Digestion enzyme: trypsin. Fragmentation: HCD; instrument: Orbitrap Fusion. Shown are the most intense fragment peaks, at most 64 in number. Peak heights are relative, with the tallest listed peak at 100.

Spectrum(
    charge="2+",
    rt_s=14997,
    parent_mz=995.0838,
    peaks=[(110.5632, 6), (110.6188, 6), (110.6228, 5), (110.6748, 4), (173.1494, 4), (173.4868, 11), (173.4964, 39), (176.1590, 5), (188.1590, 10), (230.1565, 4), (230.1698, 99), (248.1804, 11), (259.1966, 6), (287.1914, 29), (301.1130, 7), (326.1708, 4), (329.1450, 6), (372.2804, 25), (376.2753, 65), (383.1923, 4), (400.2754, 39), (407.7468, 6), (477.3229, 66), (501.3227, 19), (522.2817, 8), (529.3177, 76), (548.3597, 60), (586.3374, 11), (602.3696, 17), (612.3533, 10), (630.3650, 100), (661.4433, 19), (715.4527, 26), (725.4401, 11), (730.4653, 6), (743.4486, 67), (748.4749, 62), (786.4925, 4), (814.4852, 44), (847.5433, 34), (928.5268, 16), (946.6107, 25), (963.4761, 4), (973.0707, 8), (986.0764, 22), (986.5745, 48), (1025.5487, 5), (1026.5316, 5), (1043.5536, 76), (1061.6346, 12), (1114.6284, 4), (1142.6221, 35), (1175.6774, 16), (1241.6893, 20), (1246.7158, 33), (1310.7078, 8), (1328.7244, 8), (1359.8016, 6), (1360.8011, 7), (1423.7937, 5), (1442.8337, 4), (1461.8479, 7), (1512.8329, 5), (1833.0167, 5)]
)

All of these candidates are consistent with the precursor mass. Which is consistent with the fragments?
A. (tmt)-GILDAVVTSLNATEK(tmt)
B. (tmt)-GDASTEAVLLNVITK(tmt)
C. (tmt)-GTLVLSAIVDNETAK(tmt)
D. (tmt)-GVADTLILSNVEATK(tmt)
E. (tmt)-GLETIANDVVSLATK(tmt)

E, peptide (tmt)-GLETIANDVVSLATK(tmt).

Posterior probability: 99%
Assigned peaks:
- y1+, 376.2753
- y2+, 477.3229
- y3+, 548.3597
- y4+, 661.4433
- y5+, 748.4749
- y6+, 847.5433
- y7+, 946.6107
- y8+, 1061.6346
- y9+, 1175.6774
- y10+, 1246.7158
- y11+, 1359.8016
- b1+, 287.1914
- b2+, 400.2754
- b3+, 529.3177
- b4+, 630.3650
- b5+, 743.4486
- b6+, 814.4852
- b7+, 928.5268
- b8+, 1043.5536
- b9+, 1142.6221
- b10+, 1241.6893
- b11+, 1328.7244
- b13+, 1512.8329
- y5-H2O+, 730.4653
- y12-H2O+, 1442.8337
- b4-H2O+, 612.3533
- b5-H2O+, 725.4401
- b8-H2O+, 1025.5487
- b8-NH3+, 1026.5316
- b11-H2O+, 1310.7078
- b12-H2O+, 1423.7937
- a1+, 259.1966
- a2+, 372.2804
- a3+, 501.3227
- a4+, 602.3696
- a5+, 715.4527
- a6+, 786.4925
- a9+, 1114.6284
- precursor-H2O++, 986.0764
- precursor-NH3++, 986.5745
- int. AND, 301.1130
- int. NDV, 329.1450
- cleaved tag, 230.1698
- y11+ 13C, 1360.8011